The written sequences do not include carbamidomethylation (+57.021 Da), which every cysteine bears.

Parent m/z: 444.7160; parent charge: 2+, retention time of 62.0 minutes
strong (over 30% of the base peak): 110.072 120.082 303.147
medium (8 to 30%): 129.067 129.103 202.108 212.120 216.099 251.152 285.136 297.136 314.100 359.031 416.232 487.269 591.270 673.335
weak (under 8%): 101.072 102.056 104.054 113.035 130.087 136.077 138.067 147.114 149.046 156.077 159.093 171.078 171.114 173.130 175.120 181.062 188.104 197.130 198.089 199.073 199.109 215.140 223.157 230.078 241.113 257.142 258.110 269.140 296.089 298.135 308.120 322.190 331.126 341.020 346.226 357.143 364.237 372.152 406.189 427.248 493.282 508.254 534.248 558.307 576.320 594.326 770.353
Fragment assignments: 303.147 (y2) | 416.232 (y3) | 487.269 (y4) | 558.307 (y5) | 673.335 (y6) | 216.099 (b2) | 331.126 (b3) | 285.136 (y2-H2O) | 770.353 (y7-NH3) | 198.089 (b2-H2O) | 199.073 (b2-NH3) | 314.100 (b3-NH3) | 188.104 (a2) | 223.157 (int(IH-CO)) | 230.078 (int(ND)) | 251.152 (int(IH)) | 258.110 (int(DAA)) | 322.190 (int(AIH)) | 372.152 (int(NDAA)) | 110.072 (imm. H) | 120.082 (imm. F)
Peptide: TNDAAIHF [0.99]
Modifications: none; Elemental formula: C39H57N11O13; Monoisotopic mass: 887.4137 Da; Intensity explained: 56%; Bond coverage: 5 of 7; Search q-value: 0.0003; Species: Bombyx mori; Order taken from the database: T1-N2, H7-F8

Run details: This one is from Bombyx mori. Sample conditions: material: whole animal; time: egg, freshly laid (white); stage: egg. The peptides result from digestion with trypsin. Fragment spectra were generated by HCD and measured on Orbitrap Exploris 480.